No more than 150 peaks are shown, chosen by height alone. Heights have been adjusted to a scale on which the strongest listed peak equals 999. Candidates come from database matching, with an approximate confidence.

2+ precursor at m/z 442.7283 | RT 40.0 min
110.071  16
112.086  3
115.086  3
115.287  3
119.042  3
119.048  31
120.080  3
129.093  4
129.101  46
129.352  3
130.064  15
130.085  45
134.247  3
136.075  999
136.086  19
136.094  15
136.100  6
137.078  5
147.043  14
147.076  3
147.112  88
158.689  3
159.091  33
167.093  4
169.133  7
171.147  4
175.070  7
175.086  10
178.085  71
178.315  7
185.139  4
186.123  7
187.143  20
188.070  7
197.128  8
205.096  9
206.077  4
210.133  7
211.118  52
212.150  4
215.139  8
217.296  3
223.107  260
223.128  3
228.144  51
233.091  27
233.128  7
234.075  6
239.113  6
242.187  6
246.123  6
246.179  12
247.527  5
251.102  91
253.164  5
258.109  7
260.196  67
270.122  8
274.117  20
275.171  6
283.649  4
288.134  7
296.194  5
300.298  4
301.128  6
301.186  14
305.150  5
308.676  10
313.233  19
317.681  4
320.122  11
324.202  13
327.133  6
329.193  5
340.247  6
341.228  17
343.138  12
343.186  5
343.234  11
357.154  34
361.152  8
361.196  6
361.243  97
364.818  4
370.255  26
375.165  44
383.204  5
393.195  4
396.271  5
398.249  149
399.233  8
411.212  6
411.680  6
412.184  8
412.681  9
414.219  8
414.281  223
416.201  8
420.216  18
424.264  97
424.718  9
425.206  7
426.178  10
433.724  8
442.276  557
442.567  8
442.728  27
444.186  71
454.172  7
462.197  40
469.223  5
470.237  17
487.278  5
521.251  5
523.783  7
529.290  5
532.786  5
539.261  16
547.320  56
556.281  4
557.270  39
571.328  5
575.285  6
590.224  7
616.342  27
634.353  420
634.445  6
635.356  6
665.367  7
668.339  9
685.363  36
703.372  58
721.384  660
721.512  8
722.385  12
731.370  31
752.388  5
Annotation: y1-H2O 129.101; y1-NH3 130.085; Imm-Y 136.075; int. SS-CO 147.076; y1 147.112; Imm-W 159.091; int. SS 175.070; int. TI-CO 187.143; int. TI-H2O 197.128; int. TI 215.139; a2 223.107; b2-H2O 233.091; y2-H2O 242.187; int. SW-CO 246.123; b2 251.102; y2 260.196; int. WT-H2O 270.122; int. SW 274.117; int. WT 288.134; y5-H2O 2+ 308.676; y5 2+ 317.681; b3-H2O 320.122; int. SSW-H2O 343.138; y3-H2O 343.234; int. SWT-H2O 357.154; int. SSW 361.152; y6 2+ 361.196; y3 361.243; int. SWT 375.165; precursor-H2O 2+ 433.724; precursor 2+ 442.728; int. SSWT 462.197; y4 547.320; y5-H2O 616.342; y5 634.353; y5 iso1 635.356; y6-H2O 703.372; y6 721.384; y6 iso1 722.385
What it could be: {"YSSWTIK": "very high"}
Formula: C42H61N9O12 | Mass error: -2.2 ppm | Explained intensity: 62% | Bond coverage: 6 of 6 | Precursor neutral mass: 883.442 Da | Residues whose order the peaks leave open: none

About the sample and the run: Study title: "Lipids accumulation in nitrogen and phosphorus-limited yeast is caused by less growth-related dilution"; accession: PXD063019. The study's record names Yarrowia lipolytica and Rhodotorula toruloides. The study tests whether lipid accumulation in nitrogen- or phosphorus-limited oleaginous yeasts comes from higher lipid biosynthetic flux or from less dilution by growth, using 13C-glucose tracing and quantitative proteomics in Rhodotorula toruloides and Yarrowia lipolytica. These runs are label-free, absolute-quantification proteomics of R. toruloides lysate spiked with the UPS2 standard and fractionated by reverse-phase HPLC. Sample conditions: strain: IFO0880; material: cells; method: label-free data-dependent acquisition, Orbitrap Fusion Lumos. The protease here was trypsin. The data were collected using HCD fragmentation.